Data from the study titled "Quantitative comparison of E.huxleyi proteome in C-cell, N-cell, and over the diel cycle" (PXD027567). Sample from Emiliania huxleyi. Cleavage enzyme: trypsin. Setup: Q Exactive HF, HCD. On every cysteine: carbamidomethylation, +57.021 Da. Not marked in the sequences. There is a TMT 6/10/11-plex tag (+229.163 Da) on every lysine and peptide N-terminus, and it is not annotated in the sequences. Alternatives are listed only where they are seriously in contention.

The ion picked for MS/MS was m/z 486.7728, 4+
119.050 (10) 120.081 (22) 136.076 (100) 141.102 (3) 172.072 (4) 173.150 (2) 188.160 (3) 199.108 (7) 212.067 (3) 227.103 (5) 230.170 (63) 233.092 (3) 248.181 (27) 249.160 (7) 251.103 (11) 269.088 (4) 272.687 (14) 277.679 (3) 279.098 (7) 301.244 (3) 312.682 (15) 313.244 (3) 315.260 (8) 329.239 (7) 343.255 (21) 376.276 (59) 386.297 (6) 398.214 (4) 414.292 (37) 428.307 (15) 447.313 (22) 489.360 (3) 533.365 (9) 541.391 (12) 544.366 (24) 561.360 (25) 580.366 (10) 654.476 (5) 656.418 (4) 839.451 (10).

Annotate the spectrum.
376.276,y1 +K
447.313,y2 +A
544.366,y3 +P
272.687,y3^2
343.255,b1 +L
414.292,b2 +A
561.360,b3 +F
839.451,b5 +YD
315.260,a1
386.297,a2
533.365,a3
172.072,int(GN)
251.103,int(YD-CO)
279.098,int(YD)
120.081,imm(F)
136.076,imm(Y)
230.170,tag ion

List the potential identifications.
* LAFYDYIGNNPAK, probability 0.99

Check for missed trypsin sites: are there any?
There are none.

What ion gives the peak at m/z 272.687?
The peak at m/z 272.687 belongs to y3^2, i.e. the last 3 residues (PAK), charge 2+.